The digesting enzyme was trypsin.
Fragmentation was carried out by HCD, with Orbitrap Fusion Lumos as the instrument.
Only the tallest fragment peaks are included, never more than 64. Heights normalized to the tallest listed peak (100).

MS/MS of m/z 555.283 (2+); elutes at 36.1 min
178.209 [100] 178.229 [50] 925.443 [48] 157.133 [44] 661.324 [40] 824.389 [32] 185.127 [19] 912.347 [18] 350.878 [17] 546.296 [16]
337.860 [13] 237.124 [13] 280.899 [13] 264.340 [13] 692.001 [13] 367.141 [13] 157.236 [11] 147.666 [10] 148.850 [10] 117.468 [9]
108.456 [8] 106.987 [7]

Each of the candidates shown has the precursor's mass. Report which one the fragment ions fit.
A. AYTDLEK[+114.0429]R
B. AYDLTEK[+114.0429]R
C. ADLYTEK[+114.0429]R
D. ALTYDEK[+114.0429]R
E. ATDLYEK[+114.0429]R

Answer: D, ALTYDEK[+114.0429]R. The b and y ion matches total 1 for A, 1 for B, 1 for C, 5 for D and 1 for E.

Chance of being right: 0.99
Assigned peaks:
546.296 y(3)+
661.324 y(4)+
824.389 y(5)+
925.443 y(6)+
185.127 b(2)+
157.133 a(2)+